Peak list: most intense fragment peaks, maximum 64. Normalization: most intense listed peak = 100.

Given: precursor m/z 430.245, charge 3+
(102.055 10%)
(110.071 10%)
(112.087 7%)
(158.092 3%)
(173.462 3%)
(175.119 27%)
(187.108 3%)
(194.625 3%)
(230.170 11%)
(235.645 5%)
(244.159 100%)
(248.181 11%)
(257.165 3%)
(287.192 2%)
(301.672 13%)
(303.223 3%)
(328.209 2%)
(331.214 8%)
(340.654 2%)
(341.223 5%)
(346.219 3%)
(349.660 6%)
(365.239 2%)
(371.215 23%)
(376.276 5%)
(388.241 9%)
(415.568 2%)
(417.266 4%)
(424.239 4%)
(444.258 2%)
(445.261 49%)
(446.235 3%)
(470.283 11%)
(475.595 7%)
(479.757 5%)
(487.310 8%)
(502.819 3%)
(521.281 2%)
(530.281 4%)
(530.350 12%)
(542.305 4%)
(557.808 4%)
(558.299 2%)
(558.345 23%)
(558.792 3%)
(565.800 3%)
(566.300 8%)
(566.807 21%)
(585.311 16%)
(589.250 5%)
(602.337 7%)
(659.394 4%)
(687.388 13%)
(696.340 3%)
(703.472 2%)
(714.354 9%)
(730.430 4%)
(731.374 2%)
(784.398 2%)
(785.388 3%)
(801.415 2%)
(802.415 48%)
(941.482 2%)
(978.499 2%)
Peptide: [+229.1629]-TNLEDVGRR (prob. 0.99)
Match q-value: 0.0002
Protein: Elongation factor Ts, mitochondrial (TSFM, P43897)
Species: Homo sapiens
Neutral mass: 1287.713 Da
Assignments: 102.055 (immonium E), 112.087 (immonium R-NH3), 158.092 (y1-NH3), 175.119 (y1), 194.625 (y3++), 230.170 (intact tag), 235.645 (y4-NH3++), 244.159 (y4++), 301.672 (y5++), 303.223 (a1), 371.215 (y3-NH3), 388.241 (y3), 417.266 (a2), 424.239 (precursor-H2O+++), 445.261 (b2), 470.283 (y4-NH3), 479.757 (y8++), 487.310 (y4), 530.350 (a3), 557.808 (b8++), 558.345 (b3), 585.311 (y5-NH3), 602.337 (y5), 659.394 (a4), 687.388 (b4), 714.354 (y6-NH3), 731.374 (y6), 784.398 (b5-H2O), 785.388 (b5-NH3), 802.415 (b5), 941.482 (b7-NH3)

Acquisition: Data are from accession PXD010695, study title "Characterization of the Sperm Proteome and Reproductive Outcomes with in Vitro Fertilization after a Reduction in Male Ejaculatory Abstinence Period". Biological source: Homo sapiens. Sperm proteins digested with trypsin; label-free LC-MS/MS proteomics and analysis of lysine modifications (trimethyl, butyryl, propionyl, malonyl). Recorded for this sample: material: sperm from semen; clinical group: normal. Digestion of the proteins employed trypsin. Instrument and fragmentation method: Orbitrap Fusion, HCD.